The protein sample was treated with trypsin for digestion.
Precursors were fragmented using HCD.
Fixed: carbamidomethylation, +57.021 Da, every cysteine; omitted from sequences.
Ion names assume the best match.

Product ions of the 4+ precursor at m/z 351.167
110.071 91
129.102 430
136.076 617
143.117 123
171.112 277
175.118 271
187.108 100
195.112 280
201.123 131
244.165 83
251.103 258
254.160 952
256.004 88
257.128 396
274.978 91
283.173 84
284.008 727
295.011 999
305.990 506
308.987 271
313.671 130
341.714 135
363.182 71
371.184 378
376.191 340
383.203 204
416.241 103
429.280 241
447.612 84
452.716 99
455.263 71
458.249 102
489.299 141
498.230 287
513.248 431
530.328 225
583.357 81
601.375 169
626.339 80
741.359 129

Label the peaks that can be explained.
y1 +R at 175.118 | y3 +NS at 376.191 | y4 +H at 513.248 | y4++ at 257.128 | y5 +I at 626.339 | y5++ at 313.671 | y6 +D at 741.359 | y6++ at 371.184 | y7++ +Y at 452.716 | b2 +RP at 254.160 | b3 +E at 383.203 | b4 +D at 498.230 | imm H at 110.071 | imm Y at 136.076

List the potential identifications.
RPEDYDIHNSR (secure, 99%)

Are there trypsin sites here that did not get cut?
Zero.

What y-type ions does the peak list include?
y1, y3, y4, y5, y6 and y7.